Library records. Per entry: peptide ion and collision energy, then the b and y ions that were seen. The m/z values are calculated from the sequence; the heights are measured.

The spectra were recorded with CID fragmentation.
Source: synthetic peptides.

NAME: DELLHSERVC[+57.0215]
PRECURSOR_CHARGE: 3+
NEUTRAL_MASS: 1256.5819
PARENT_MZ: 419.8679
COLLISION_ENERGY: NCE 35
MZ, height [%], assignment
507.26, 100, y8 2+
450.72, 40, y7 2+
394.18, 18, y6 2+
245.08, 15, b2
217.61, 12, y3 2+
358.16, 3, b3
650.29, 3, y5
179.05, 2, y1
540.28, 2, b9 2+
563.26, 2, y4
571.78, 2, y9 2+

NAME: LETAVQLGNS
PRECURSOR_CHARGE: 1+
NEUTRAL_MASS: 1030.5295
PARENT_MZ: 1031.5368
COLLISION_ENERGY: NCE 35
MZ, height [%], assignment
755.43, 100, b7
926.49, 83, b9
642.35, 51, b6
812.45, 47, b8
518.26, 41, y5
789.41, 20, y8
514.29, 13, b5
617.33, 13, y6
688.36, 6, y7
390.20, 3, y4
415.22, 2, b4
918.45, 2, y9

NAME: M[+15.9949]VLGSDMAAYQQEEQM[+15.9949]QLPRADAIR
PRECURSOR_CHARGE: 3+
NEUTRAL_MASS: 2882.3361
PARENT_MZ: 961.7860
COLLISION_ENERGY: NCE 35
MZ, height [%], assignment
1263.06, 100, b22 2+
1319.12, 80, y23 2+
1032.00, 30, y17 2+
996.48, 26, y16 2+
1067.52, 26, y18 2+
1234.07, 23, y21 2+
1133.04, 17, y19 2+
1190.55, 17, y20 2+
914.95, 11, y15 2+
1311.57, 9, b12
1700.84, 9, y14
360.20, 8, b3
850.92, 8, y14 2+
798.46, 7, y7
1186.64, 7, y10
911.54, 6, y8
399.73, 5, y7 2+
722.37, 4, y12 2+
821.35, 4, b8
892.39, 4, b9
1039.60, 4, y9
545.30, 3, y5
619.28, 3, b6
657.85, 3, y11 2+
701.41, 3, y6
750.32, 3, b7
1055.45, 3, b10
1170.03, 3, b20 2+
1183.51, 3, b11
1314.69, 3, y11
359.24, 2, y3
456.27, 2, y8 2+
593.82, 2, y10 2+
786.89, 2, y13 2+
1205.55, 2, b21 2+
1262.58, 2, y22 2+
1355.12, 2, b24 2+
1368.66, 2, y24 2+
1443.74, 2, y12
1828.90, 2, y15

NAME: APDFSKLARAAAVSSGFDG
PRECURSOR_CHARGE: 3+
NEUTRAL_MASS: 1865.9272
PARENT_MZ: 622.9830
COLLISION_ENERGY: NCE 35
MZ, height [%], assignment
838.94, 100, b17 2+
765.41, 44, b16 2+
649.86, 37, b13 2+
736.90, 29, b15 2+
693.38, 19, b14 2+
569.22, 12, y6
600.33, 12, b12 2+
493.77, 10, b9 2+
896.45, 10, b18 2+
191.07, 8, y2
564.81, 8, b11 2+
482.19, 6, y5
611.31, 4, y13 2+
830.44, 4, b8
849.93, 4, y17 2+
338.13, 2, y3
395.16, 2, y4
529.29, 2, b10 2+

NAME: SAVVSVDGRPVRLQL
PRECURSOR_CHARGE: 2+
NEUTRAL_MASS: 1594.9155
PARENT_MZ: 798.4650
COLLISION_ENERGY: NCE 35
MZ, height [%], assignment
469.80, 100, y8 2+
732.92, 52, b14 2+
725.47, 28, y6
938.59, 22, y8
527.31, 18, y9 2+
612.35, 11, b12 2+
871.46, 8, b9
658.34, 6, b7
715.36, 6, b8
1053.62, 6, y9
669.90, 5, y12 2+
719.43, 5, y13 2+
668.89, 4, b13 2+
754.95, 4, y14 2+
620.36, 3, y11 2+
258.14, 2, b3
357.21, 2, b4
529.35, 2, y4
576.85, 2, y10 2+
628.41, 2, y5
1223.69, 2, b12
441.29, 1, y7 2+
444.25, 1, b5
1239.72, 1, y11

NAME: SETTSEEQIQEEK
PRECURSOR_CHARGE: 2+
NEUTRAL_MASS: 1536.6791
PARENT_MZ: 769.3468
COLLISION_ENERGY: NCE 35
MZ, height [%], assignment
661.31, 100, y11 2+
533.26, 75, y4
903.44, 68, y7
1119.52, 60, y9
1032.48, 57, y8
1005.44, 55, b9
646.34, 49, y5
1133.50, 42, b10
405.20, 34, y3
1220.56, 27, y10
892.35, 20, b8
1391.58, 19, b12
1262.54, 16, b11
1321.61, 16, y11
635.25, 14, b6
276.16, 10, y2
610.79, 7, y10 2+
318.13, 6, b3
516.75, 6, y8 2+
725.83, 6, y12 2+
419.18, 5, b4
774.40, 5, y6
506.21, 4, b5
560.26, 4, y9 2+
452.22, 3, y7 2+

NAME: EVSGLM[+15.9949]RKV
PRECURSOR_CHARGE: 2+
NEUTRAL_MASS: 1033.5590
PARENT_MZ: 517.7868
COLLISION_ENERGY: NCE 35
MZ, height [%], assignment
486.26, 100, b5
403.73, 45, y7 2+
459.25, 24, b8 2+
806.46, 24, y7
453.27, 21, y8 2+
549.32, 9, y4
719.42, 9, y6
229.12, 6, b2
360.22, 6, y6 2+
402.28, 6, y3
395.20, 3, b7 2+
789.39, 3, b7

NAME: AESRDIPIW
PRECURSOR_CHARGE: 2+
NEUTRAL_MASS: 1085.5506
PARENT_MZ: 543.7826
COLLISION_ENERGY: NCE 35
MZ, height [%], assignment
882.47, 100, b8
672.33, 83, b6
415.23, 65, y3
205.10, 37, y1
441.74, 17, b8 2+
385.20, 13, b7 2+
886.48, 5, y7
769.38, 4, b7
318.18, 3, y2
528.32, 3, y4
201.09, 2, b2
444.22, 2, b4
508.26, 2, y8 2+
559.25, 2, b5